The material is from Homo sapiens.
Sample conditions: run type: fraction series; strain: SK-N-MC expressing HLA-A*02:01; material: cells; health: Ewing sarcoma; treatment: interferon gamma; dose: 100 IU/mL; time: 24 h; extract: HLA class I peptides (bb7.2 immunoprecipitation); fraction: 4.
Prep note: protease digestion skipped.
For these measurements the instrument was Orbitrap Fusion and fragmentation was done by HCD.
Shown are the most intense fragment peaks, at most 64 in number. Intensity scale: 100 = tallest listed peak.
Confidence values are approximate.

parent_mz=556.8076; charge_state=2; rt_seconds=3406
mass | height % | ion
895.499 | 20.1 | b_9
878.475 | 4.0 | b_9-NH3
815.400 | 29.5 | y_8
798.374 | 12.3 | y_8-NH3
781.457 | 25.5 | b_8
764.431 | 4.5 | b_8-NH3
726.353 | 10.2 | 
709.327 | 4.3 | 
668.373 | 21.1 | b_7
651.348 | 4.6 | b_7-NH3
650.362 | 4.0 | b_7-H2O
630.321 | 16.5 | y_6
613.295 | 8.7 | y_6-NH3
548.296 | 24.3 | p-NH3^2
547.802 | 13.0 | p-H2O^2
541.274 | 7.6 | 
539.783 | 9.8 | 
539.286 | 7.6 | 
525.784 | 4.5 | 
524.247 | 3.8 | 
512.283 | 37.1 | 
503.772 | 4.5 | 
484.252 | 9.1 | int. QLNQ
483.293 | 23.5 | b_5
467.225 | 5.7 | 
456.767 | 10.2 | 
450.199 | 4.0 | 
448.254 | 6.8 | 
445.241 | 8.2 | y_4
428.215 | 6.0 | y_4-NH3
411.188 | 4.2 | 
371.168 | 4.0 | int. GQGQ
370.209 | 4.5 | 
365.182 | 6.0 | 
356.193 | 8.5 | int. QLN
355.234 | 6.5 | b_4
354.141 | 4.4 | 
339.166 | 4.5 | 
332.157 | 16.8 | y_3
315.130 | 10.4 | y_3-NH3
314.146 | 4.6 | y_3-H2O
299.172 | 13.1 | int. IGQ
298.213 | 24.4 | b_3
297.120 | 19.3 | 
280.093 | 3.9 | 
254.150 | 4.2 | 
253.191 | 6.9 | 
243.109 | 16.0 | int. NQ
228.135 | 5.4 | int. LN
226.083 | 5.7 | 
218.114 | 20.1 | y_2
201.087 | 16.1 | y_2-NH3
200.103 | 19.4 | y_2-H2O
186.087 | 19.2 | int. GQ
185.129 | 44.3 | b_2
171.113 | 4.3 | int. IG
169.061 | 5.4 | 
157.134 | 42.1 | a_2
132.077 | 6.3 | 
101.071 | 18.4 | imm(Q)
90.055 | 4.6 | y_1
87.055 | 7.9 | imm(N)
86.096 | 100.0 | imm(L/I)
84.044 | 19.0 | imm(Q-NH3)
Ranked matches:
1) ALIGQGQLNQA (99%)
Modifications: none
Theoretical neutral mass: 1111.5986 Da
Share of listed intensity explained: 78%
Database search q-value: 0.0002
Species: Homo sapiens
Observed mass: 1111.601 Da
Residues whose order the peaks leave open: A1-L2, G6-Q7